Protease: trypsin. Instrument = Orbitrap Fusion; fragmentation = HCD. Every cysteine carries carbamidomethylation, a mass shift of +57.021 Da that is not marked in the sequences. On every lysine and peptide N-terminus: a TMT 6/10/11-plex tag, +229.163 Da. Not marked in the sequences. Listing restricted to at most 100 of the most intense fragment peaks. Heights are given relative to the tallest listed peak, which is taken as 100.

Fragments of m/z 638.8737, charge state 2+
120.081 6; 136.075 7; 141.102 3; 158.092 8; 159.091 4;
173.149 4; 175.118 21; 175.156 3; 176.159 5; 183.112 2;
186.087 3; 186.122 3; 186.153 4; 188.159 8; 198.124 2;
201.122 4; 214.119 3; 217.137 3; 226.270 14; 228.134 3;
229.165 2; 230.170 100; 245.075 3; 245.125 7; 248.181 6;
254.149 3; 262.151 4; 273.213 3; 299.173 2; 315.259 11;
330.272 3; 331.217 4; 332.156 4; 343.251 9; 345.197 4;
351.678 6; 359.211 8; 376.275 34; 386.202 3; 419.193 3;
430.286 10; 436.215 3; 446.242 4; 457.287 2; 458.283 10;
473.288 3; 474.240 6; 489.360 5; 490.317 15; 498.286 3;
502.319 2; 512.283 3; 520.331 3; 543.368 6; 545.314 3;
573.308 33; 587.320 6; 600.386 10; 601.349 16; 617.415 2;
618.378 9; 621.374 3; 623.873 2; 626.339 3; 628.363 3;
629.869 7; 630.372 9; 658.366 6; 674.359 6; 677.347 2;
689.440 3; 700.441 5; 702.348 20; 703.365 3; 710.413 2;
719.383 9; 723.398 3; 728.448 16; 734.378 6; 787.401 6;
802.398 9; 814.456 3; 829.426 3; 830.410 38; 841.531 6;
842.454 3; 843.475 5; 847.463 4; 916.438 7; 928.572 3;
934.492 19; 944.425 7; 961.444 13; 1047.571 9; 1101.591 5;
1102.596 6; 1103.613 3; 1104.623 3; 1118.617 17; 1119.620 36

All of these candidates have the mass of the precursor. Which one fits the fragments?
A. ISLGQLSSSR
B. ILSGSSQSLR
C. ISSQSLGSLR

A, i.e. ISLGQLSSSR. How many b and y ions does each candidate match? 14 for A, 7 for B and 5 for C.

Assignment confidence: 99%
Interpreted peaks:
175.12  y1
262.15  y2
436.22  y4
677.35  y6
734.38  y7
847.46  y8
934.49  y9
343.25  b1
430.29  b2
543.37  b3
600.39  b4
728.45  b5
841.53  b6
928.57  b7
158.09  y1-NH3
245.13  y2-NH3
332.16  y3-NH3
419.19  y4-NH3
315.26  a1
629.87  parent-H2O²⁺
299.17  int(LGQ)
386.20  int(SLGQ)
230.17  intact tag
630.37  parent-H2O²⁺ iso1